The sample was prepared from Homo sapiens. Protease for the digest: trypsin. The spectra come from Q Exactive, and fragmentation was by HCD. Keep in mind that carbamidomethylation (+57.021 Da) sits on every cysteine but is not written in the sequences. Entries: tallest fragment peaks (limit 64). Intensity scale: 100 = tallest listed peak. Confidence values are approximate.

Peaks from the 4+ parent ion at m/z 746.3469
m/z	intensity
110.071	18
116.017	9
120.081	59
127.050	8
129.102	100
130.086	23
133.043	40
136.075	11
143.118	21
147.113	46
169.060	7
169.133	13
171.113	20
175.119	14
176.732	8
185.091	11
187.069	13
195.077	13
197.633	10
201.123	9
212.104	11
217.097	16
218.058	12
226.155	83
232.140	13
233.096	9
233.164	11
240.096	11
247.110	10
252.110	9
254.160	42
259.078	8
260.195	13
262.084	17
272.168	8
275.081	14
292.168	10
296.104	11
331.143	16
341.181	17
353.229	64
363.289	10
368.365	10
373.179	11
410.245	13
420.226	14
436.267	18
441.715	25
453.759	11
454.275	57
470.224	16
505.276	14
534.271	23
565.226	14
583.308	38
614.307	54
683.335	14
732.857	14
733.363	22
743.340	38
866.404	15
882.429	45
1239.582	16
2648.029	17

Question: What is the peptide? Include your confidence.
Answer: RPVTCEQGCGLEMPKDELPNHNCIK [secure]

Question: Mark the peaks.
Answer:
- 147.113: y1
- 260.195: y2
- 420.226: y3
- 534.271: y4
- 882.429: y7
- 441.715: y7^2
- 1239.582: y10
- 732.857: y12^2
- 254.160: b2
- 353.229: b3
- 454.275: b4
- 614.307: b5
- 743.340: b6
- 129.102: y1-H2O
- 130.086: y1-NH3
- 436.267: b4-H2O
- 275.081: int(GCG)
- 331.143: int(CGL)
- 341.181: int(PKD)
- 470.224: int(PKDE)
- 583.308: int(PKDEL)
- 110.071: imm(H)
- 133.043: imm(C(cam))
- 733.363: y12^2 isotope